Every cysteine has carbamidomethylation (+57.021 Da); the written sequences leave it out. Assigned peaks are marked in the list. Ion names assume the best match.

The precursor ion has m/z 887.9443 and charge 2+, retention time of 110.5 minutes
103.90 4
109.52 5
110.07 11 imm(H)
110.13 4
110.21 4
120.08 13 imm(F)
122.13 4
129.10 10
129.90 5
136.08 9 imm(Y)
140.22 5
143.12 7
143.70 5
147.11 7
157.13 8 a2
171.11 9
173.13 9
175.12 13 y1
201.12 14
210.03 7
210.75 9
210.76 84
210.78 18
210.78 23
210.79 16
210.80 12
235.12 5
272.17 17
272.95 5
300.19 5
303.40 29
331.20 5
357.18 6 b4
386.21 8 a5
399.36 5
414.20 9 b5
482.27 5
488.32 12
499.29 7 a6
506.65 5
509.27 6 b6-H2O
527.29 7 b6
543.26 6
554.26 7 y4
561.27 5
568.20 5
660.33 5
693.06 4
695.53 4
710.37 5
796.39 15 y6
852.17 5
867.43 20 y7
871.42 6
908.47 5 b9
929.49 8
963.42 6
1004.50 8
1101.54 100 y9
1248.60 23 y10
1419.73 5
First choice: LAGDGLFPHALEYSER
ID confidence: confident, 99%
Modified residues: none
Chemical formula: C80H119N21O25
Monoisotopic mass: 1773.8686 Da
Explained intensity: 38%
Bonds covered: 8 of 15
Order taken from the database: L1-D4, P8-H9, L11-E12, Y13-E15

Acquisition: Organism: Drosophila melanogaster. Digested with trypsin. These are HCD spectra.